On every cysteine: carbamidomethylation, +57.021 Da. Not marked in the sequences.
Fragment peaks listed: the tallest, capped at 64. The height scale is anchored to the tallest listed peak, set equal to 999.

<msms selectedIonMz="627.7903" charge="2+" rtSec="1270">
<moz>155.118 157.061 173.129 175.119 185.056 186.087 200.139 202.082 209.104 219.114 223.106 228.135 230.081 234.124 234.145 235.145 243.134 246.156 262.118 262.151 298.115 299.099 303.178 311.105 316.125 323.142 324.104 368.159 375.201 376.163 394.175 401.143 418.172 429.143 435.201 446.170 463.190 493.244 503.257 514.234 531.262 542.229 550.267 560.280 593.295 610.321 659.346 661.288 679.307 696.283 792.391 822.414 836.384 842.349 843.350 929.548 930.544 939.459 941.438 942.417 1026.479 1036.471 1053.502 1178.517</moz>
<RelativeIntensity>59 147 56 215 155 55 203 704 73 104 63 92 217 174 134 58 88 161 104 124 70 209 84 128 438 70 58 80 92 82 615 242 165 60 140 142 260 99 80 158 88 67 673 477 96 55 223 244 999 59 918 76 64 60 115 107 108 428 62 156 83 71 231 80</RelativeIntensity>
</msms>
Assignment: SNNFIEGVCSK (very high)
Measured neutral mass: 1253.566 Da
Order not fixed by the main ion series: S1-N2, S10-K11
What each peak is:
y2: 234.145
y3: 394.175
y4: 493.244
y5: 550.267
y6: 679.307
y7: 792.391
y8: 939.459
y9: 1053.502
b2: 202.082
b3: 316.125
b4: 463.190
y3-H2O: 376.163
y9-NH3: 1036.471
b2-NH3: 185.056
b3-H2O: 298.115
b3-NH3: 299.099
b4-NH3: 446.170
a4: 435.201
internal NF-CO: 234.124
internal IE: 243.134
internal NF: 262.118
internal NFI: 375.201

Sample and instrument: The sample was prepared from Nicotiana benthamiana. Conditions of this sample: material: leaf; treatment: biotin labelling; time: 30 min; extract: streptavidin enrichment of biotinylated proteins. Enzyme: trypsin. MS/MS on Q Exactive, fragmentation by HCD.